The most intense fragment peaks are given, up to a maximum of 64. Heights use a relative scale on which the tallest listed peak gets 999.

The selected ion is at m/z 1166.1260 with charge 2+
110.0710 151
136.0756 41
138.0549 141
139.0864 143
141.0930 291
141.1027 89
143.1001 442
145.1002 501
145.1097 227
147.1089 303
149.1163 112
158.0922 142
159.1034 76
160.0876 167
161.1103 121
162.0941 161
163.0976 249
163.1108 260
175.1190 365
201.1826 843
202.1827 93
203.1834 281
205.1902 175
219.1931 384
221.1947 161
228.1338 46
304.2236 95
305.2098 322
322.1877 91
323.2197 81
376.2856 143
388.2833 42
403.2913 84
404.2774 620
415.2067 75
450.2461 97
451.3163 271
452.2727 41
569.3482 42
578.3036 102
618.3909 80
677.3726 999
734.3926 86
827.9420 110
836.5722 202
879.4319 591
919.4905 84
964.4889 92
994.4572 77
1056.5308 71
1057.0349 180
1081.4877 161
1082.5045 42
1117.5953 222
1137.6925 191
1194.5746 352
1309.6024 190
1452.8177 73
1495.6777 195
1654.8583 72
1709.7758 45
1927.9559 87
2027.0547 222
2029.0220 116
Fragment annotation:
y(1) +R	175.1190
y(2) +F	322.1877
y(3) +Q	450.2461
y(4) +Q	578.3036
y(5) +V	677.3726
y(7) +SD	879.4319
y(8) +D	994.4572
y(9) +S	1081.4877
y(10) +I	1194.5746
y(11) +D	1309.6024
y(12) +W	1495.6777
y(13) +K(+304.21)	1927.9559
y(13)^2	964.4889
b(1) +(+304.21)-V	404.2774
b(2) +K(+304.21)	836.5722
b(4) +WD	1137.6925
b(7) +ISD	1452.8177
b(9)^2 +SD	827.9420
y(1)-NH3	158.0922
a(1)	376.2856
whole tag	305.2098
Candidate: (+304.21)-VK(+304.21)WDISDSDVQQFR - high, 99%
Modified residues: an iTRAQ 8-plex tag on the N-terminus and an iTRAQ 8-plex tag on K2
Chemical formula: C90[13C]14H163N27[15N]2O31
Explained intensity: 41%
Bonds covered: 12 of 13
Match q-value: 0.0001
Species: Homo sapiens
Measured neutral mass: 2330.237 Da
Residues the ladder does not order: S8-D9

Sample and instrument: Origin (species): Homo sapiens. Recorded for this sample: material: uterosacral ligament connective tissue. Enzyme: trypsin. Instrument: Q Exactive.